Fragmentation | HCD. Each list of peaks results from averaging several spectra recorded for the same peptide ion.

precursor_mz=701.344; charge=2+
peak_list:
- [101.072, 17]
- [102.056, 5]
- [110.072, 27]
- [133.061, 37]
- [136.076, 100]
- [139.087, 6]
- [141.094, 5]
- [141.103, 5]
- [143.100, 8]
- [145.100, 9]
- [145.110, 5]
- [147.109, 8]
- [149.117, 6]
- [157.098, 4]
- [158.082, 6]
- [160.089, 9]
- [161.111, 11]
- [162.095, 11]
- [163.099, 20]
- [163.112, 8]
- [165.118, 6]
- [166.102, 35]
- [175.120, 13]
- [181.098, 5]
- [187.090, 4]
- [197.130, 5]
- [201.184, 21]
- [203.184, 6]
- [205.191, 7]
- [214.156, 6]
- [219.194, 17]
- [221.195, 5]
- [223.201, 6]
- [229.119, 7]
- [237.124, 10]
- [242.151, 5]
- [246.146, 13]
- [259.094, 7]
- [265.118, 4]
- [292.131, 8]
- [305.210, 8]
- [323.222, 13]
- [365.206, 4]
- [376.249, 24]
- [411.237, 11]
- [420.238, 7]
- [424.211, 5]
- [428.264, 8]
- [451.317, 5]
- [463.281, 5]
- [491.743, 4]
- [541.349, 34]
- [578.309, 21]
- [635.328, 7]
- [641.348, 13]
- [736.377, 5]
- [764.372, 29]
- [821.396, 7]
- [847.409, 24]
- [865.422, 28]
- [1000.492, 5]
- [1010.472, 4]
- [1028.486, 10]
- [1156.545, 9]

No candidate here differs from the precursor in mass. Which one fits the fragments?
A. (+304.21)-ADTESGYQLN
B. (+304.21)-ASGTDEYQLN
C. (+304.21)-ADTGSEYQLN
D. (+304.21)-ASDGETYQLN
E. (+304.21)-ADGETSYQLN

Candidate D, (+304.21)-ASDGETYQLN. Matched b and y ions by option: 6 for A, 8 for B, 7 for C, 10 for D and 6 for E.

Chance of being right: 99%
Matched peaks:
* 101.072 = immonium Q
* 102.056 = immonium E
* 133.061 = y1
* 136.076 = immonium Y
* 214.156 = internal QL-CO
* 229.119 = y2-NH3
* 237.124 = internal TY-CO
* 242.151 = internal QL
* 246.146 = y2
* 265.118 = internal TY
* 292.131 = internal YQ
* 305.210 = tag ion
* 376.249 = b1
* 463.281 = b2
* 578.309 = b3
* 635.328 = b4
* 736.377 = a5
* 764.372 = b5
* 847.409 = b6-H2O
* 865.422 = b6
* 1000.492 = a7
* 1010.472 = b7-H2O
* 1028.486 = b7
* 1156.545 = b8